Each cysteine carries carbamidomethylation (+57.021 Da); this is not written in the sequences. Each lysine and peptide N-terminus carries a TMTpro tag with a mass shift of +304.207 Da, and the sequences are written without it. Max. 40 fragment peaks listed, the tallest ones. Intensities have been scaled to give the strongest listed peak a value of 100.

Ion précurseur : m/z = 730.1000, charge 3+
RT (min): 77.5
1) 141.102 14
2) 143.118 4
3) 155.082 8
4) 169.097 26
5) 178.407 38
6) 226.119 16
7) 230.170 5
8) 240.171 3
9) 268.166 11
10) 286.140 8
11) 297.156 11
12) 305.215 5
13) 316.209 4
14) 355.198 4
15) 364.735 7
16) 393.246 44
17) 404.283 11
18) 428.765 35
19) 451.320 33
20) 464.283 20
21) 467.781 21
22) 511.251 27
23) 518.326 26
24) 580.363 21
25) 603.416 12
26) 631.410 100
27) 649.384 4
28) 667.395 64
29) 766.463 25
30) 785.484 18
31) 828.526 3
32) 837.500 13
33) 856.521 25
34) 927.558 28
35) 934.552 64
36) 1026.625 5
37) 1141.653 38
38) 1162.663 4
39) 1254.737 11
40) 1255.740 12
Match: VNLPGAAVDLPAVSEK [very strong]
Formula: C86[13C]14H168N20[15N]4O29; Theoretical neutral mass: 2187.2760 Da; Precursor mass error: +1.0 ppm; Matched intensity: 81%; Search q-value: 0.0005; Protein match: Pyruvate kinase PKM (PKM, P14618); Residues: 209-224; Observed mass: 2187.278 Da; Termini: one end was not made by the enzyme
Marked peaks:
141.102: PA-CO internal
155.082: PG internal
169.097: PA internal
226.119: PGA internal
268.166: LPG internal
286.140: AVD internal
297.156: PGAA internal
305.215: cleaved tag
355.198: PAVS internal
404.283: b1
451.320: y1
467.781: y6^2+
511.251: PGAAVD internal
518.326: b2
580.363: y2
603.416: a3
631.410: b3
649.384: y3-H2O
667.395: y3
766.463: y4
785.484: b5
828.526: a6
837.500: y5
856.521: b6
927.558: b7
934.552: y6
1026.625: b8
1141.653: b9
1162.663: y8
1254.737: b10
1255.740: b10 M+1

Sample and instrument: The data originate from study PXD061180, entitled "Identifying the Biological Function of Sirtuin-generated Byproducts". The sample is from Homo sapiens. Recorded for this sample: strain: HCT116; material: cell lysate; extract: soluble fraction after 48-58 °C heat gradient; multiplexed treatments: water control, O-acetyl-ADP-ribose, ADP-ribose, nicotinamide, NAD, AMP (1 mM each). Digestion of the proteins employed trypsin. Fragment spectra were generated by HCD and measured on Orbitrap Fusion Lumos.